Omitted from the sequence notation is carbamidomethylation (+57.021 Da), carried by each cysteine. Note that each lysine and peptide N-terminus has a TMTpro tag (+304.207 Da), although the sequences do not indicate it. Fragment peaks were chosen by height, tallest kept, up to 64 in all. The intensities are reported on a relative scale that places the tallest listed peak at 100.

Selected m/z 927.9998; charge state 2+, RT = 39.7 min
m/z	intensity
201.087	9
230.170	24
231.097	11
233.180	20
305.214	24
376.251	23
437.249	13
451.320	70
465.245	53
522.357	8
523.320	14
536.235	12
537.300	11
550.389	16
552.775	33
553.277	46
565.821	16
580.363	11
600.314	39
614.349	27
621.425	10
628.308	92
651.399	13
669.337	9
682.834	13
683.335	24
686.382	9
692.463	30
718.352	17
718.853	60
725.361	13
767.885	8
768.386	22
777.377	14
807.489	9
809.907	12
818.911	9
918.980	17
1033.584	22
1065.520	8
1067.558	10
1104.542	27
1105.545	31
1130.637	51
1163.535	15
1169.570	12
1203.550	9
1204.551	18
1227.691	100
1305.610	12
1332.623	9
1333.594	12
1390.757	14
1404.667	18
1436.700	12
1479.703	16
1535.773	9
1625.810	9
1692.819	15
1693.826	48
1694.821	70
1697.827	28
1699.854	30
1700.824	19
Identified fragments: 451.32 y1+ | 550.39 y2+ | 621.43 y3+ | 692.46 y4+ | 807.49 y5+ | 1033.58 y7+ | 1130.64 y8+ | 565.82 y8++ | 1227.69 y9+ | 614.35 y9++ | 1390.76 y10+ | 465.25 b1+ | 628.31 b2+ | 725.36 b3+ | 1163.54 b7+ | 1305.61 b9+ | 1404.67 b10+ | 437.25 a1+ | 600.31 a2+ | 536.24 internal-PPPED | 305.21 whole tag
Top candidate: CYPPPEDAAVK, 99%
Calculated mass: 1853.9843 Da
Bonds covered: 9 of 10
Protein's organism: Mus musculus
Cleavage: one end was not made by the enzyme

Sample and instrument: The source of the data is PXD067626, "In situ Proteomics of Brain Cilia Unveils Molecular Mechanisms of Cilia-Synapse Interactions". The sample is from Mus musculus. Streptavidin bead enrichment of biotinylated proteins, on-bead trypsin digestion, TMTpro labelling, pooling, high-pH reversed-phase fractionation (6 or 12 fractions); nanoLC on Accucore C18 with FAIMS on Orbitrap Exploris 480 or Ascend, HCD MS2. Recorded for this sample: extract: streptavidin-enriched biotinylated proteins; fraction: fraction 4. The peptides result from digestion with trypsin. The method of fragmentation was HCD.